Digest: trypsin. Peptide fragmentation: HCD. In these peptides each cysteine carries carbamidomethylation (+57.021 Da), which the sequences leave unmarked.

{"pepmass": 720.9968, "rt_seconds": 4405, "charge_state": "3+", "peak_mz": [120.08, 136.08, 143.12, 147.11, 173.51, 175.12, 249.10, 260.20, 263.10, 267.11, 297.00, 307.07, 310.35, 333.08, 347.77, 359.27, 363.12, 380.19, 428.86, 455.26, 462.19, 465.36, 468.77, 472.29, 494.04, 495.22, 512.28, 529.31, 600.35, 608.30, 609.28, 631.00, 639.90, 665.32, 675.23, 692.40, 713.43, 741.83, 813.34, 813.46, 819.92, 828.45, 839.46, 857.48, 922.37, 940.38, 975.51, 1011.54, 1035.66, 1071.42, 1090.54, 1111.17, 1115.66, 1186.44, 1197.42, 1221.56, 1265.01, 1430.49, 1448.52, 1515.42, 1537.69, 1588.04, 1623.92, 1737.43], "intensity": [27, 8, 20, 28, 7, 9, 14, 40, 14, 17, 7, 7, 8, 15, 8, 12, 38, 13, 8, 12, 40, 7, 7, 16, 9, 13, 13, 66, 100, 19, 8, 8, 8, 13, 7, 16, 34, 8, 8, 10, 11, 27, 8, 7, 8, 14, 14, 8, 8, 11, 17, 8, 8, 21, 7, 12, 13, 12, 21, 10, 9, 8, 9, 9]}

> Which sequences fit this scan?
EHIN(deam)LGCDMDFDIAGPSIR
Est. probability: 99%

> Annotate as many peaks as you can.
y1: 175.12
y4: 472.29
y5: 529.31
y6: 600.35
y7: 713.43
y8: 828.45
y9: 975.51
y10: 1090.54
b2: 267.11
b3: 380.19
b4: 495.22
b5: 608.30
b6: 665.32
b8: 940.38
b9: 1071.42
b10: 1186.44
b12: 1448.52
y4-NH3: 455.26
y5-NH3: 512.28
b2-H2O: 249.10
b8-H2O: 922.37
b8-NH3 2+: 462.19
int(DF): 263.10
int(GCD): 333.08
imm F: 120.08